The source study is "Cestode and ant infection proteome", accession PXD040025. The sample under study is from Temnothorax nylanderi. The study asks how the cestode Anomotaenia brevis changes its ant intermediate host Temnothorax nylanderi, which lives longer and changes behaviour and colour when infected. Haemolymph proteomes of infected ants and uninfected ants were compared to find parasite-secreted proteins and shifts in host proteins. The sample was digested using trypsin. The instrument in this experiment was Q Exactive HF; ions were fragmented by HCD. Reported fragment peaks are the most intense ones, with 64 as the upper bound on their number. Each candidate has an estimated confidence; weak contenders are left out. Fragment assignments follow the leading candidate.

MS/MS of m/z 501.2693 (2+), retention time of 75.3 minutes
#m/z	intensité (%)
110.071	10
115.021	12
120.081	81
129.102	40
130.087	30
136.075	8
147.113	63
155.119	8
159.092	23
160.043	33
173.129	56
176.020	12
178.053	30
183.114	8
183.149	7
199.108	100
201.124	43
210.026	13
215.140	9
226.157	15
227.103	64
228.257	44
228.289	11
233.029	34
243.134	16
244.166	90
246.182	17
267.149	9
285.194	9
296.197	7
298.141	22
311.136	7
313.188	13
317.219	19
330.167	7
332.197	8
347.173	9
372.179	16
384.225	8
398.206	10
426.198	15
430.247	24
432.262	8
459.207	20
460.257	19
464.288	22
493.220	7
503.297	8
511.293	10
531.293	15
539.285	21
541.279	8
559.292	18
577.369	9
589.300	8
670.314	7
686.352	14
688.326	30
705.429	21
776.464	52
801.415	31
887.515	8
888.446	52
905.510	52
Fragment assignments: 129.102 y(1)-H2O, 130.087 y(1)-NH3, 147.113 y(1), 159.092 W immonium, 173.129 a(2), 183.114 b(2)-H2O, 201.124 b(2), 226.157 y(2)-H2O, 244.166 y(2), 296.197 b(3)-H2O, 330.167 int(SLE), 372.179 int(LEE), 430.247 y(3), 459.207 int(SLEE), 541.279 y(4)-H2O, 559.292 y(4), 670.314 y(5)-H2O, 688.326 y(5), 801.415 y(6), 888.446 y(7)
Sequences that fit: {"LSLEEWPK": "very strong, 99%"}
Mods: none | Elemental formula: C47H72N10O14 | Precursor mass error: +1.1 ppm | Matched intensity: 39% | Bond coverage: 7 of 7 | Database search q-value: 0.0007 | Neutral mass: 1000.524 Da | Stretches of unproven order: none